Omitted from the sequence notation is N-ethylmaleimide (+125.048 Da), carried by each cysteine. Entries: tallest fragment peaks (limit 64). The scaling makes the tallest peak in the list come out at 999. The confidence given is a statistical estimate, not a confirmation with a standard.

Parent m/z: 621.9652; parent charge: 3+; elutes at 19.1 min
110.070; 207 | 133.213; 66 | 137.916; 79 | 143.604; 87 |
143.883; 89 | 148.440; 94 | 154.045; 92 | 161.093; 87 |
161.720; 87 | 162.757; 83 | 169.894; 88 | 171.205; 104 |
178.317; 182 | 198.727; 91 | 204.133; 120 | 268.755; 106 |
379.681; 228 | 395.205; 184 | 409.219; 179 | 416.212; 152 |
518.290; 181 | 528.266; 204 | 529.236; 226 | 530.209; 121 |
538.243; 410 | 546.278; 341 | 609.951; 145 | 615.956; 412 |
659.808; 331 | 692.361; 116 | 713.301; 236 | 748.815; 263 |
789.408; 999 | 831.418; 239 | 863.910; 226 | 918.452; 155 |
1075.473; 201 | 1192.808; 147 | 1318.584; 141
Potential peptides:
1. HSLAHPDSTEPSTAAGTGK, 90%
Mass error: -1.1 ppm; Matched intensity: 64%; Bond coverage: 8 of 18; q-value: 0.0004; Neutral mass: 1862.874 Da; Order taken from the database: S2-A4, P6-D7, S8-T9, S12-T17, G18-K19
Annotated peaks:
y9 789.408
parent-H2O+++ 615.956
b10++ 538.243
b5 546.278
y14++ 659.808
b7++ 379.681
y18++ 863.910
b10-H2O++ 529.236
immonium H 110.070
b5-H2O 528.266
b10 1075.473
y9++ 395.205
b4 409.219
y10 918.452
y5-NH3 416.212
int. PDSTE 530.209
y2 204.133
y8 692.361

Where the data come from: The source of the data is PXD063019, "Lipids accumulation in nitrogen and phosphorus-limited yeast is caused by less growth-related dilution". Species in the dataset: Yarrowia lipolytica and Rhodotorula toruloides. Conditions of this sample: strain: IFO0880; material: cells; method: label-free data-dependent acquisition, Orbitrap Fusion Lumos. The proteins were cleaved with trypsin. Fragment ions were generated by HCD.